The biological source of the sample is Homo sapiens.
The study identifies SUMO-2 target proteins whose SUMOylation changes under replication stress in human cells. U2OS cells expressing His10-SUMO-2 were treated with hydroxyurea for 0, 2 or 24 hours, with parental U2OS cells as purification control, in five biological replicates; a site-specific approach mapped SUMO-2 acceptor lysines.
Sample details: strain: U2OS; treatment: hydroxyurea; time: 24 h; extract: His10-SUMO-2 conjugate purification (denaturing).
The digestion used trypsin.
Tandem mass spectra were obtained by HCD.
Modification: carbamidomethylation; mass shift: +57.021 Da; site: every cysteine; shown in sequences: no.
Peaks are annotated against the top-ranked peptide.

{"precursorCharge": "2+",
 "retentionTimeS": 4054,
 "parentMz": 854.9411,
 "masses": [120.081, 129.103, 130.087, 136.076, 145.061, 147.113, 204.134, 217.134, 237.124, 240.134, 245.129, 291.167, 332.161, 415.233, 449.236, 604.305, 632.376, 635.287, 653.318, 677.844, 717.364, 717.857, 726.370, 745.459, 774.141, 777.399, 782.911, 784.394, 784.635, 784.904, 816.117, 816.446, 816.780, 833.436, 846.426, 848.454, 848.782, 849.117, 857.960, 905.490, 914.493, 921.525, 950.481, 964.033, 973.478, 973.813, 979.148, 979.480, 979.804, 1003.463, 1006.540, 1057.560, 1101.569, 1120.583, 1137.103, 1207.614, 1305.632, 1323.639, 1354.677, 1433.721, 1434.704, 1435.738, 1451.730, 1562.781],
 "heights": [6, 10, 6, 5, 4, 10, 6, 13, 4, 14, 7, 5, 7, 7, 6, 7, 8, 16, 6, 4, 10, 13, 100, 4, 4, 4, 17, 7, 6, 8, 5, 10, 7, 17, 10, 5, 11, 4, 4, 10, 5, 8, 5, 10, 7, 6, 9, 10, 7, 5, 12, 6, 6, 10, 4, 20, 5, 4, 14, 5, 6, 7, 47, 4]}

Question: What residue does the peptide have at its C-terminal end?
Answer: Lysine, K.

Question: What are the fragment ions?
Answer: y1 (147.113), y5 (632.376), y6 (745.459), y7 (905.490), y8 (1006.540), y9 (1120.583), y10 (1207.614), y10^2 (604.305), y11 (1354.677), y11^2 (677.844), y12 (1451.730), y12^2 (726.370), y13^2 (782.911), b1 (145.061), b12 (1433.721), b12^2 (717.364), b13 (1562.781), y1-H2O (129.103), y1-NH3 (130.087), y12-NH3 (1434.704), y12-NH3^2 (717.857), b2-H2O (240.134), p-NH3^2 (846.426), internal-PF-CO (217.134), internal-PF (245.129), internal-PFS (332.161), F immonium (120.081)

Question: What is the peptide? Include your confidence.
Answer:
1. (+43.01)-TLPFSNTCISRLEK	99%

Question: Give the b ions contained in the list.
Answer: b1, b12 and b13.

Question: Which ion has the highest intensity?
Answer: m/z 726.370 is y12^2: the last 12 residues (PFSNTCISRLEK), charge 2+.

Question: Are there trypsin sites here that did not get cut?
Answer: The enzyme failed to cut after R11, giving a count of 1.